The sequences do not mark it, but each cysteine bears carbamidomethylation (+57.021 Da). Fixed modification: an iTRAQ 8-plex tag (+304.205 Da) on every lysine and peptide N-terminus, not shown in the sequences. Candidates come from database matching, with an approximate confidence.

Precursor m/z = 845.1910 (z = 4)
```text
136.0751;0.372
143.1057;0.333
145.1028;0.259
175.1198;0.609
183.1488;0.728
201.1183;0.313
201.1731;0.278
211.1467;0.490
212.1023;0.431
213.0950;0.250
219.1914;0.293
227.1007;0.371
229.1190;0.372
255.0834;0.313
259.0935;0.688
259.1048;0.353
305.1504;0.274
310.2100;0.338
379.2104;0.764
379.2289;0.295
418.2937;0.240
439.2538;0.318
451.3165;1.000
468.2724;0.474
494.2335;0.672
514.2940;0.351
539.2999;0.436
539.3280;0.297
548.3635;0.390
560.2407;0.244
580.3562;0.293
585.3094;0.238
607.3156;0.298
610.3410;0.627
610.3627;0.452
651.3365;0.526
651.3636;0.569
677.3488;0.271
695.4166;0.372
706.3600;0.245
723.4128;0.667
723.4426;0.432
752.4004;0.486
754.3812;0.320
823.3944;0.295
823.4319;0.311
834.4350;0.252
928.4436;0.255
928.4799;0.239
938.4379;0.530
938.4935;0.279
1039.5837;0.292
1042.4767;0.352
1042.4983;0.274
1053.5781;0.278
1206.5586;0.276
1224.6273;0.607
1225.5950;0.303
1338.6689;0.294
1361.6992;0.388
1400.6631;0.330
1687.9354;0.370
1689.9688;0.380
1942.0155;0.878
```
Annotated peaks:
  175.12 y1
  514.29 y4
  651.36 y5
  823.39 y7
  938.44 y8
  752.40 y13 2+
  1942.02 y17
  468.27 b1
  610.34 b3
  723.44 b4
  1224.63 b9
  439.25 int. PIVE
  136.08 immonium Y
Putative IDs: {"YAAISQDNGLVPIVEPEILLDGDHPIER": "strong, 90%"}
Modifications: only the fixed ones
Chemical formula: C144[13C]7H241N38[15N]O48
Error: -14.0 ppm
Matched intensity: 26%
Bonds covered: 11 of 27
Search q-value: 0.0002
Residues whose order the peaks leave open: S5-G9, L10-V11, P12-E15, P16-L20, G22-D23, P25-E27

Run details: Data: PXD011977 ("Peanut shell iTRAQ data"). Sample from Arachis hypogaea. Sample details: run type: fraction series; material: shell; extract: high-pH reversed-phase peptide fraction; itraq channels: mixed treatment conditions. Peptides were produced with trypsin as the protease. Acquired on TripleTOF 5600.